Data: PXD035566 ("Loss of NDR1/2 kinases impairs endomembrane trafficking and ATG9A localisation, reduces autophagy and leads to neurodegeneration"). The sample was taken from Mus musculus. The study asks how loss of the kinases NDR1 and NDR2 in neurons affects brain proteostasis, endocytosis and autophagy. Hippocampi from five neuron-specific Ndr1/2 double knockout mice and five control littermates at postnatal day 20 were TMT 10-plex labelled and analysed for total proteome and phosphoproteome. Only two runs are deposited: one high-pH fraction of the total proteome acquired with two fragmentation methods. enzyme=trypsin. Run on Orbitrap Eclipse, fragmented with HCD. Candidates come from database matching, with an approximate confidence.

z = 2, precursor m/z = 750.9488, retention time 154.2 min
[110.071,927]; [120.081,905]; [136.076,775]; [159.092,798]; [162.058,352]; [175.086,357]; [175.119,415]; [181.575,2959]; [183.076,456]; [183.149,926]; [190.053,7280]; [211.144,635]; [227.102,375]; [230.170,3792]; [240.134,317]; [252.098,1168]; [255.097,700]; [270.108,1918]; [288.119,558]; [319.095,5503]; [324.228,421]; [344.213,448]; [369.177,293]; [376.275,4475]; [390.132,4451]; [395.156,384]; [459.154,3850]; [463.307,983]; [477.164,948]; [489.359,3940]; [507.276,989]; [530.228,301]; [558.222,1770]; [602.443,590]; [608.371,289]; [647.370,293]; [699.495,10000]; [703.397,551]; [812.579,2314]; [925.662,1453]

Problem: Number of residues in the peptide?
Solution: Peptide length = 11 residues.

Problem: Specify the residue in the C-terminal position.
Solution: Lysine (K).

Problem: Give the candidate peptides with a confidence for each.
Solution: [Acetyl]-M[Oxidation]EASVILPILK[TMT6plex] (high)

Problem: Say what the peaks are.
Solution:
162.058 → a1
183.149 → LP-28 internal
190.053 → b1
211.144 → LP internal
230.170 → whole tag
255.097 → b2-64
270.108 → EAS-18 internal
288.119 → EAS internal
319.095 → b2
324.228 → ILP internal
376.275 → y1
390.132 → b3
459.154 → b4-18
477.164 → b4
489.359 → y2
558.222 → b5-18
602.443 → y3
699.495 → y4
812.579 → y5
925.662 → y6

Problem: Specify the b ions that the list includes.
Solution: b1, b2, b3 and b4.

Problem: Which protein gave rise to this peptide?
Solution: SEC14 domain and spectrin repeat-containing protein 1 (Sestd1, Q80UK0), residues 1 to 11.

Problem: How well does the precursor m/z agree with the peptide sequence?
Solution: m/z calculated: 750.9491. Resulting error: -0.4 ppm.

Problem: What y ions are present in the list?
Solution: y1, y2, y3, y4, y5 and y6.